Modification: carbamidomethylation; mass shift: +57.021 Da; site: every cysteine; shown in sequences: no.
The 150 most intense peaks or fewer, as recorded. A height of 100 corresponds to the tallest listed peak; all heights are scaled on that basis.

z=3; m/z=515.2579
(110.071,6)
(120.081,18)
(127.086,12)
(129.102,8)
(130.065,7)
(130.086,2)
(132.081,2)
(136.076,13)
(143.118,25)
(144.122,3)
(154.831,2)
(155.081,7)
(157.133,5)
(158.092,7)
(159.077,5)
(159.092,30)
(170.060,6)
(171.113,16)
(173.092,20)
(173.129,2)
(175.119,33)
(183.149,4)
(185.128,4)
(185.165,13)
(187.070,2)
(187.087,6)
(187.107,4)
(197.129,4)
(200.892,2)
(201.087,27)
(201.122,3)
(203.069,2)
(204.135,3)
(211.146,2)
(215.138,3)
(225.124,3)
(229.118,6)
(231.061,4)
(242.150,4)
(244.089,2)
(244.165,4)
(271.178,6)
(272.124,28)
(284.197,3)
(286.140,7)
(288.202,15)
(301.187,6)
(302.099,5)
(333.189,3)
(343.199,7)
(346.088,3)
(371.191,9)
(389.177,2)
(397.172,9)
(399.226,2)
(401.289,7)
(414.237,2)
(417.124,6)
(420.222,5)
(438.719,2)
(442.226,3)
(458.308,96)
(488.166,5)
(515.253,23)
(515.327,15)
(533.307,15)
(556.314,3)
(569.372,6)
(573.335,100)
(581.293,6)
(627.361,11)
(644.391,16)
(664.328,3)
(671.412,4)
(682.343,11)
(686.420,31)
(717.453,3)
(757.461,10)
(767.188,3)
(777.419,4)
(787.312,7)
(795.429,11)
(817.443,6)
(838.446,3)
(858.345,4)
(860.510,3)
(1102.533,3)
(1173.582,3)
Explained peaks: 175.119: y1, 288.202: y2, 401.289: y3, 458.308: y4, 573.335: y5, 686.420: y6, 757.461: y7, 1102.533: y10, 1173.582: y11, 201.087: b2, 272.124: b3, 371.191: b4, 442.226: b5, 787.312: b8, 858.345: b9, 158.092: y1-NH3, 271.178: y2-NH3, 556.314: y5-NH3, 173.092: a2, 343.199: a4, 414.237: a5, 143.118: int(AV-CO), 157.133: int(AL-CO), 159.077: int(AD-CO), 171.113: int(AV), 185.128: int(AL), 187.070: int(AD), 201.122: int(LD-CO), 229.118: int(LD), 231.061: int(DD), 242.150: int(AVA), 284.197: int(GLI), 286.140: int(VAD), 302.099: int(ADD), 346.088: int(DDD), 399.226: int(LDGL), 417.124: int(ADDD), 144.122: int(AV-CO) M+1
Proposed sequence: AEAVADDDALDGLIR, 0.99
PTMs: none | Molecular formula: C64H106N18O26 | Matched intensity: 60% | Bonds covered: 11 of 14

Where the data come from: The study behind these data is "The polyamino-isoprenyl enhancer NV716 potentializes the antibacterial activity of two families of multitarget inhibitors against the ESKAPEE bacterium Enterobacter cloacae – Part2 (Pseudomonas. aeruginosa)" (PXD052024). The sample was prepared from Pseudomonas aeruginosa BWHPSA046. Recorded for this sample: strain: PAO1; material: total cell lysate; extract: streptavidin enrichment of desthiobiotin-clicked proteins. Proteins were digested with trypsin. Mass spectrometer: Q Exactive Plus. These are deconvoluted peaks, so an ion of higher charge, the precursor included, can appear at its 1+ m/z.